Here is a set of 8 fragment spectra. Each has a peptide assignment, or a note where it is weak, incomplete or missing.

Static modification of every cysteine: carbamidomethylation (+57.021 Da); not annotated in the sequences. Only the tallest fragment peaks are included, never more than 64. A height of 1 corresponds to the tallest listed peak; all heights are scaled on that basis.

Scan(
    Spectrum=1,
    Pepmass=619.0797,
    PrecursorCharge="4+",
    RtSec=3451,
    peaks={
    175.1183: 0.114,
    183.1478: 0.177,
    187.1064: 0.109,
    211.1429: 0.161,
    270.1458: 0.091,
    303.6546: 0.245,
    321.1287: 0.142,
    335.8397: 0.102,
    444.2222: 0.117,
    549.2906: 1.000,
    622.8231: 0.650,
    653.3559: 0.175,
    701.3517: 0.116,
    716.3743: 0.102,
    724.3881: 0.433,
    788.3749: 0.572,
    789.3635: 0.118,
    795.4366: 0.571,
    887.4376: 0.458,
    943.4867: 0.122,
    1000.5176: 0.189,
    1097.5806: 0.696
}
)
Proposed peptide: KPEGLQAAFTSVFPIVSHNGFAR, high
Peak identities: 549.2906 is y10++ | 1097.5806 is y10 | 622.8231 is y11++ | 788.3749 is y7 | 795.4366 is b8 | 887.4376 is y8 | 724.3881 is b7 | 1000.5176 is y9 | 183.1478 is int(PI-CO) | 653.3559 is b6 | 211.1429 is int(PI) | 444.2222 is y8++ | 701.3517 is y6 | 175.1183 is y1 | 187.1064 is int(SV)

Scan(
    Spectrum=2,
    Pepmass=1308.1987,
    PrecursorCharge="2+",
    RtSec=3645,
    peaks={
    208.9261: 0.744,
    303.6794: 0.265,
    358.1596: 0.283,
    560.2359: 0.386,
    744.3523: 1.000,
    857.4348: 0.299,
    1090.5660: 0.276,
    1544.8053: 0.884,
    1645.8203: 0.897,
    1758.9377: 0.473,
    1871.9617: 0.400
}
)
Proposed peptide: AMLEDIAILTGGQVIAEETGLTLEK, low
Peak identities: 744.3523 is b7 | 1544.8053 is y15 | 1758.9377 is y17 | 560.2359 is b5 | 857.4348 is b8 | 358.1596 is int(LED) | 1090.5660 is y10

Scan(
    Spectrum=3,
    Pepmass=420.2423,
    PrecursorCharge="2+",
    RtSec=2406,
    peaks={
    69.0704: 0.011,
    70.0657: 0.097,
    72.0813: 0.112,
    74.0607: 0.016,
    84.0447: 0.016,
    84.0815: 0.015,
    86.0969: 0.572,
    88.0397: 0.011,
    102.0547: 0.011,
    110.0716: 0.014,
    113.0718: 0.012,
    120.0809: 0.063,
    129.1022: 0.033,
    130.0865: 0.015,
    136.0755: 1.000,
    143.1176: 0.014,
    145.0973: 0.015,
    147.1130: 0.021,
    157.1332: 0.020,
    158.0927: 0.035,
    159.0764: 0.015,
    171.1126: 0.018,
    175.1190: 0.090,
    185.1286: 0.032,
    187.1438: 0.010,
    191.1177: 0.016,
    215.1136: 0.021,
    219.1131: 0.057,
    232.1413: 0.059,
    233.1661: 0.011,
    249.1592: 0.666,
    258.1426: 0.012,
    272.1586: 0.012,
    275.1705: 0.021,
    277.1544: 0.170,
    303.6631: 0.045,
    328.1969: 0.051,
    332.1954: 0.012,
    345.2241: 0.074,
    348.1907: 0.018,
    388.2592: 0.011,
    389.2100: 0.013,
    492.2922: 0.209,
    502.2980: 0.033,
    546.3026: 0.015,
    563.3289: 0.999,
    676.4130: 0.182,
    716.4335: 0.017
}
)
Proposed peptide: YLAFLGR, very high
Peak identities: 136.0755 is Y immonium | 563.3289 is y5 | 249.1592 is a2 | 86.0969 is L/I immonium | 492.2922 is y4 | 676.4130 is y6 | 277.1544 is b2 | 175.1190 is y1 | 345.2241 is y3 | 120.0809 is F immonium | 232.1413 is y2 | 219.1131 is int(AF) | 328.1969 is y3-NH3 | 158.0927 is y1-NH3 | 185.1286 is int(LA) | 215.1136 is y2-NH3 | 157.1332 is int(LA-CO) | 171.1126 is int(LG) | 348.1907 is b3 | 191.1177 is int(AF-CO) | 546.3026 is y5-NH3 | 143.1176 is int(LG-CO) | 332.1954 is int(LAF)

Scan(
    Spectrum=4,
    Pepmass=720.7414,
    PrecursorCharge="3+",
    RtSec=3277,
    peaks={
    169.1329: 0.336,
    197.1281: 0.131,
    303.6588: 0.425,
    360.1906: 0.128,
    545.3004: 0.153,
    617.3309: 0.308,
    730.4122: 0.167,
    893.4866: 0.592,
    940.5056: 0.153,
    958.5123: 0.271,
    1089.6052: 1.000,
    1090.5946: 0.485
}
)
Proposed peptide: TGEGKTLVATLPVYLNALSGR, high
Peak identities: 1089.6052 is y10 | 893.4866 is y8 | 169.1329 is int(PV-CO) | 617.3309 is y6 | 958.5123 is b10 | 730.4122 is y7 | 545.3004 is y10++ | 940.5056 is b10-H2O | 197.1281 is int(PV) | 360.1906 is int(PVY)

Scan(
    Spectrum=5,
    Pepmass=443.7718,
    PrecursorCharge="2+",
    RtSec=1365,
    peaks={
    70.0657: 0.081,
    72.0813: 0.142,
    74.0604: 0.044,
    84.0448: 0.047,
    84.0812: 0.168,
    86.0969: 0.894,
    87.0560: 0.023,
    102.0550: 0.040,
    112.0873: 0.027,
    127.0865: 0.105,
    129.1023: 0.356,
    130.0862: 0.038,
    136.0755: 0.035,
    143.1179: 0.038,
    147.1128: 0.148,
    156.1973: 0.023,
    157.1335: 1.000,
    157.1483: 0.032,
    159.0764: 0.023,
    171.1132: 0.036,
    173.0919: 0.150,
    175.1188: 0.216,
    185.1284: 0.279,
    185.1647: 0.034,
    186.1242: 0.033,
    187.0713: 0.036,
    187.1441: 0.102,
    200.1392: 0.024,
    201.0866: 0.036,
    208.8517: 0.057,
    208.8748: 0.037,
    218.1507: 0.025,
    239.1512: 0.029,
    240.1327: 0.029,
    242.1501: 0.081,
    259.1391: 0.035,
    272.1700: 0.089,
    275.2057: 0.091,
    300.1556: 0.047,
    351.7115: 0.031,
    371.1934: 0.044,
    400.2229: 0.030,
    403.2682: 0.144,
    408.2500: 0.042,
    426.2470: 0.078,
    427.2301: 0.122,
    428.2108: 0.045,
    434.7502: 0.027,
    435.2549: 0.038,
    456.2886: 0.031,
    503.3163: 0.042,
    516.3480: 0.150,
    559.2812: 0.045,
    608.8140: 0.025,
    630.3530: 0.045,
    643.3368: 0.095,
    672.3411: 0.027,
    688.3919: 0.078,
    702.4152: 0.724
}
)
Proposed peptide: ALGEIGAKK, very high
Peak identities: 157.1335 is a2 | 86.0969 is L/I immonium | 702.4152 is y7 | 129.1023 is y1-H2O | 185.1284 is b2 | 84.0812 is K-NH3 immonium | 516.3480 is y5 | 147.1128 is y1 | 403.2682 is y4 | 275.2057 is y2 | 242.1501 is b3 | 84.0448 is E-H2O immonium | 300.1556 is int(LGE) | 371.1934 is b4 | 408.2500 is y8++ | 102.0550 is E immonium | 130.0862 is y1-NH3 | 143.1179 is int(LG-CO) | 435.2549 is precursor-NH3++ | 187.0713 is int(GE) | 171.1132 is int(LG) | 351.7115 is y7++ | 200.1392 is int(AK) | 159.0764 is int(GE-CO)

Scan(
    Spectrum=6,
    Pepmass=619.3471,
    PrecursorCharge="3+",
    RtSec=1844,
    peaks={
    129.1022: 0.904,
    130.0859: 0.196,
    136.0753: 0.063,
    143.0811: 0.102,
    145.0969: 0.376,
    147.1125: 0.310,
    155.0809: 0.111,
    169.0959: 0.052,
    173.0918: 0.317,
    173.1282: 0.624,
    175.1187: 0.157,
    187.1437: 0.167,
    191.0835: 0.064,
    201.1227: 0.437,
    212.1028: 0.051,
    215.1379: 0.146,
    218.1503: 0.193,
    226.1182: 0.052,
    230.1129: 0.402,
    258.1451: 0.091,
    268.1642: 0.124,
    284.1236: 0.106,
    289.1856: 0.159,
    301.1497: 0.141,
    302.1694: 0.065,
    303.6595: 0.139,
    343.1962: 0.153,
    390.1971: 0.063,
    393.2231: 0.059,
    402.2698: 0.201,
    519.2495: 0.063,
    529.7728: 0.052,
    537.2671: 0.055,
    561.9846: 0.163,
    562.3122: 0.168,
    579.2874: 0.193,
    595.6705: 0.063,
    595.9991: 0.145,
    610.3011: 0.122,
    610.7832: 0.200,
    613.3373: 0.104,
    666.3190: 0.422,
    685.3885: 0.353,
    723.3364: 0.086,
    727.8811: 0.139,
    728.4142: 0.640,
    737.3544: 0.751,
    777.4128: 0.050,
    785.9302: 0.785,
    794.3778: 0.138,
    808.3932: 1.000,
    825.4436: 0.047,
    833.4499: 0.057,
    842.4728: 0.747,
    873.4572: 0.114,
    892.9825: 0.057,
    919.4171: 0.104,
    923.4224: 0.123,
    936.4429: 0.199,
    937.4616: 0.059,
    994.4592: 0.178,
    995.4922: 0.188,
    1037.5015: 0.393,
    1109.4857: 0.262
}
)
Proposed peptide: ATLDGLRKQSTPADIAAK, very high
Peak identities: 129.1022 is y1-H2O | 785.9302 is y15++ | 842.4728 is y16++ | 728.4142 is y14++ | 201.1227 is y2-NH3 | 145.0969 is y3++ | 685.3885 is y7 | 173.0918 is b2 | 147.1125 is y1 | 402.2698 is y4 | 130.0859 is y1-NH3 | 218.1503 is y2 | 561.9846 is y16+++ | 289.1856 is y3 | 343.1962 is y7++ | 727.8811 is b14++ | 268.1642 is b3-H2O | 873.4572 is y9 | 155.0809 is b2-H2O | 284.1236 is int(PAD) | 613.3373 is precursor-H2O+++ | 777.4128 is y15-NH3++

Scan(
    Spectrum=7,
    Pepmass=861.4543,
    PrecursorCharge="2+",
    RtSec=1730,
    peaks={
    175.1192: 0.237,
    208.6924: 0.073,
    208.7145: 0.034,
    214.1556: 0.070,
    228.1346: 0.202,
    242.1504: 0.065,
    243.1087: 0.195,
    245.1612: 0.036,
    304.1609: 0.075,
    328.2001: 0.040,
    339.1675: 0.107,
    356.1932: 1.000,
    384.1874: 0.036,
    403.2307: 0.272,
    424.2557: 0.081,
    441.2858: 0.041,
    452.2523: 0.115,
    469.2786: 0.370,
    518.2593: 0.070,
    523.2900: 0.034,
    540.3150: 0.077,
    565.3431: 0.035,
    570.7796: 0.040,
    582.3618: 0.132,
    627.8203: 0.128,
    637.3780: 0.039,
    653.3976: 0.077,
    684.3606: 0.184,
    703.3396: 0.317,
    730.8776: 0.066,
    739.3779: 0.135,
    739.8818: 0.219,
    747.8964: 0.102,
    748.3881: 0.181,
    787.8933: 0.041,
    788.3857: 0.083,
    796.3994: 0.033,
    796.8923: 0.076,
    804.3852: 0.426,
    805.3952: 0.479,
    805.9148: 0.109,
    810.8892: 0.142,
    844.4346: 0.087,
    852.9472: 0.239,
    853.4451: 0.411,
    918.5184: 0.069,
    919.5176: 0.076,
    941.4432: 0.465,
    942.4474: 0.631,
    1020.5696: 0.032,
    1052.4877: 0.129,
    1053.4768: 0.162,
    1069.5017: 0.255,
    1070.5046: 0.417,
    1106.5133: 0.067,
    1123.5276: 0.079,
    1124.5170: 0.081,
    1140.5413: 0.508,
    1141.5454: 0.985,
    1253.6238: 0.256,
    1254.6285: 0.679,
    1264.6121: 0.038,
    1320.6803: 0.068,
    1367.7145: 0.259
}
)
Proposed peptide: LNQLLAQHTGQDVER, very high
Peak identities: 356.1932 is b3 | 1140.5413 is y10 | 941.4432 is y8 | 804.3852 is y7 | 853.4451 is precursor-NH3++ 13C | 469.2786 is b4 | 703.3396 is y6 | 403.2307 is y3 | 1253.6238 is y11 | 1069.5017 is y9 | 852.9472 is precursor-NH3++ | 175.1192 is y1 | 739.8818 is y13-NH3++ 13C | 228.1346 is b2 | 243.1087 is int(NQ) | 739.3779 is y13-NH3++ | 582.3618 is b5 | 1052.4877 is y9-NH3 | 452.2523 is b4-NH3 | 339.1675 is b3-NH3 | 747.8964 is y13++ | 653.3976 is b6 | 919.5176 is b8 13C | 304.1609 is y2 | 214.1556 is int(QL-CO) | 518.2593 is y4 | 918.5184 is b8 | 242.1504 is int(QL) | 441.2858 is a4 | 570.7796 is y10++ | 328.2001 is a3 | 796.3994 is y14-NH3++

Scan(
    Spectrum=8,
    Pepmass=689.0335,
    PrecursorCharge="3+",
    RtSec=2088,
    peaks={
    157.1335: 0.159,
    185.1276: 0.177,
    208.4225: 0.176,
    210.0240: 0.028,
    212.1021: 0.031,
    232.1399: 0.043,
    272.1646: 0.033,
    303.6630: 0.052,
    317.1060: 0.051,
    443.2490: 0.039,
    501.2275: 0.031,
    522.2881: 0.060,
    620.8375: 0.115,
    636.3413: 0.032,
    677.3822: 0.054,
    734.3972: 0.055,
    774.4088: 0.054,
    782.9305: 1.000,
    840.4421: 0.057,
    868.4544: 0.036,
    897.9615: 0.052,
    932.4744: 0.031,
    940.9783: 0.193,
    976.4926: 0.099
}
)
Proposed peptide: LASNDPNLQNIPVRTAEGR, very high
Peak identities: 782.9305 is y14++ | 940.9783 is y17++ | 185.1276 is b2 | 157.1335 is a2 | 620.8375 is y11++ | 976.4926 is y18++ | 840.4421 is y15++ | 734.3972 is y13++ | 677.3822 is y12++ | 774.4088 is y14-NH3++ | 317.1060 is int(SND) | 232.1399 is y2 | 443.2490 is y8++ | 868.4544 is y8-NH3 | 272.1646 is b3 | 212.1021 is int(PN) | 501.2275 is b5 | 932.4744 is y17-NH3++

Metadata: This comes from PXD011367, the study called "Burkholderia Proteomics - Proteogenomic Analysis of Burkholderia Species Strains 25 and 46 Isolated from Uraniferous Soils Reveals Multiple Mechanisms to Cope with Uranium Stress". The sample is from Burkholderia sp. H5.7(2011). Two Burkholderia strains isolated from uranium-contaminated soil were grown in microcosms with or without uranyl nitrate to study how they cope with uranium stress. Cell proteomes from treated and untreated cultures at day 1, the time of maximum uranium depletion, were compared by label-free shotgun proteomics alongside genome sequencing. Sample conditions: strain: SRS-46; genome: SAMN08567954; material: cells; treatment: uranyl nitrate; dose: 1000 µM uranium; time: 1 day; medium: 4 M medium with 0.04% yeast extract. Protease for the digest: trypsin. Data acquired on Q Exactive.